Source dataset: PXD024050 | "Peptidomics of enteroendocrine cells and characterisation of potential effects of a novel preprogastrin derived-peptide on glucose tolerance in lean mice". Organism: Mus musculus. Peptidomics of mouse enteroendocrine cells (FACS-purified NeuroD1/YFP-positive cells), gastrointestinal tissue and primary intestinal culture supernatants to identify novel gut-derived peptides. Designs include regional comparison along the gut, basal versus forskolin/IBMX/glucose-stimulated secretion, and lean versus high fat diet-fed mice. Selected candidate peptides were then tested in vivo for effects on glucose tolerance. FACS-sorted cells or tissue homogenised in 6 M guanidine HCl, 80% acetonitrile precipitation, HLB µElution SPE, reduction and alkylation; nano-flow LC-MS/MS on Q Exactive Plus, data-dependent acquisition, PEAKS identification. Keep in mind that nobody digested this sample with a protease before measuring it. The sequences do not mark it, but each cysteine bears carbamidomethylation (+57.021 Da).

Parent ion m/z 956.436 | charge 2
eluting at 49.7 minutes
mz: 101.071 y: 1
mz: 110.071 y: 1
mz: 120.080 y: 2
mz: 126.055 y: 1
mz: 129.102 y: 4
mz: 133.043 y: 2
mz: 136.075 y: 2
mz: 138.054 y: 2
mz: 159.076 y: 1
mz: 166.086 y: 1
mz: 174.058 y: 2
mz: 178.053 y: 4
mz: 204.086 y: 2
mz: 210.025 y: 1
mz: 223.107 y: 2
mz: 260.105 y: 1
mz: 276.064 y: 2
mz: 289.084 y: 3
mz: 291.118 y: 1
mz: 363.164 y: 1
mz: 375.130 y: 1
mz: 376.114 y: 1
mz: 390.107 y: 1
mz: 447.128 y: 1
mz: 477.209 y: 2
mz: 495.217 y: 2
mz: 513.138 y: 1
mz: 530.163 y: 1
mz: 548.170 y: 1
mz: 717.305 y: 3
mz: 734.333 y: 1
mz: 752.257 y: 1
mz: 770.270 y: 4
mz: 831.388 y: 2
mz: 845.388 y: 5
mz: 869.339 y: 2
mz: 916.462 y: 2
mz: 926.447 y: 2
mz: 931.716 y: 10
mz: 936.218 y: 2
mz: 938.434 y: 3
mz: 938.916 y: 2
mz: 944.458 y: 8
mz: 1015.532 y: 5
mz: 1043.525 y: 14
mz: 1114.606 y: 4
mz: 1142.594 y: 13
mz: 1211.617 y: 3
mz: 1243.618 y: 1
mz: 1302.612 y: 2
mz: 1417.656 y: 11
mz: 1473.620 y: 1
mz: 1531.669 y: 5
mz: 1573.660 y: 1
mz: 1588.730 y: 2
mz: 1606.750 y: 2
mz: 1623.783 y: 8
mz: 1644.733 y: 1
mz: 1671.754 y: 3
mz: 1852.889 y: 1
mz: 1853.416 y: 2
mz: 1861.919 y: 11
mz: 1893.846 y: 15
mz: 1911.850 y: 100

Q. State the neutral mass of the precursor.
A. Result 1910.857 Da; calc: (m/z − 1.00728) × 2.

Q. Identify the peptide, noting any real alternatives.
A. [Acetyl]-MDSQGRKVVVCDNGTGF, near certain, 99%

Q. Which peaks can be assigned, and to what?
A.
m/z 1911.85: parent
m/z 1043.53: b9
m/z 1142.59: b10
m/z 1417.66: b12
m/z 1623.78: y15
m/z 944.46: b8
m/z 845.39: b7
m/z 1015.53: a9
m/z 770.27: y7
m/z 289.08: b2
m/z 1671.75: b15-H2O
m/z 174.06: b1
m/z 120.08: immonium F
m/z 133.04: immonium C(cam)
m/z 223.11: y2
m/z 1302.61: b11
m/z 869.34: y8
m/z 926.45: b8-H2O
m/z 916.46: a8
m/z 495.22: y5
m/z 477.21: y5-H2O
m/z 1606.75: y15-NH3
m/z 390.11: internal CDN
m/z 166.09: y1
m/z 447.13: internal CDNG
m/z 752.26: y7-H2O
m/z 375.13: internal VCD
m/z 376.11: b3
m/z 101.07: immonium Q
m/z 363.16: y4-H2O